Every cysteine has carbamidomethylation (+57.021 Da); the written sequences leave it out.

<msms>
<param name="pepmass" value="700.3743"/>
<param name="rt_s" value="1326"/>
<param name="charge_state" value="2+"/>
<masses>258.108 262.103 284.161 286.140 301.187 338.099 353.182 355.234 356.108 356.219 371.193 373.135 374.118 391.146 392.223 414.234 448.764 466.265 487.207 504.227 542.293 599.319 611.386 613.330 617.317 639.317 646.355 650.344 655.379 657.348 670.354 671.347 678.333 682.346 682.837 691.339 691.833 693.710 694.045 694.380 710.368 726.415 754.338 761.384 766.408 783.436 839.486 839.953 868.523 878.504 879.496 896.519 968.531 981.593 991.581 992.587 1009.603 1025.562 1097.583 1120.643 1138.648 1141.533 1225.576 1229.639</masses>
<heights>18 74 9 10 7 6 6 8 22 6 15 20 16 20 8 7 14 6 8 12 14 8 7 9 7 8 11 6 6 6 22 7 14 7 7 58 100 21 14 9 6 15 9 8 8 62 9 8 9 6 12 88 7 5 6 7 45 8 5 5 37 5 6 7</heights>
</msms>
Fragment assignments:
  262.10 y2 +QD
  391.15 y3 +E
  504.23 y4 +L
  617.32 y5 +L
  1229.64 y11
  286.14 b3 +GID
  414.23 b4 +K
  542.29 b5 +Q
  599.32 b6 +G
  670.35 b7 +A
  783.44 b8 +L
  392.22 b8 2+
  896.52 b9 +L
  448.76 b9 2+
  1009.60 b10 +L
  1138.65 b11 +E
  373.14 y3-H2O
  374.12 y3-NH3
  487.21 y4-NH3
  1097.58 y10-NH3
  766.41 b8-NH3
  878.50 b9-H2O
  879.50 b9-NH3
  1120.64 b11-H2O
  868.52 a9
  258.11 int. EQ
  353.18 int. LEQ-H2O
  355.23 int. GALL
  356.22 int. LLE
  371.19 int. LEQ
Matches:
1) GIDKQGALLLEQD - 0.99
Modifications: none
Monoisotopic mass: 1398.7355 Da
Error: -1.0 ppm
Bond coverage: 10 of 12
Neutral mass: 1398.734 Da

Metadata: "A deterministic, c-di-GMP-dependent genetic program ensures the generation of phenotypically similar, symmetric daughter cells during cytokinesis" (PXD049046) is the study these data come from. Sample species: Myxococcus xanthus. Cells with biotin 100 µM and cephalexin 35 µg/ml for 4 h; RIPA lysis, streptavidin bead enrichment, on-bead trypsin digest, C18 desalting; nanoLC C18 40 min gradient, Orbitrap Exploris 480, data-dependent acquisition. Sample details: material: cells; treatment: biotin 100 µM and cephalexin 35 µg/ml; time: 4 h; medium: 1% CTT liquid medium; extract: streptavidin enrichment of biotinylated proteins, on-bead tryptic digest. The enzyme used for digestion was trypsin. Peptides were fragmented with HCD and the spectra were recorded on Orbitrap Exploris 480.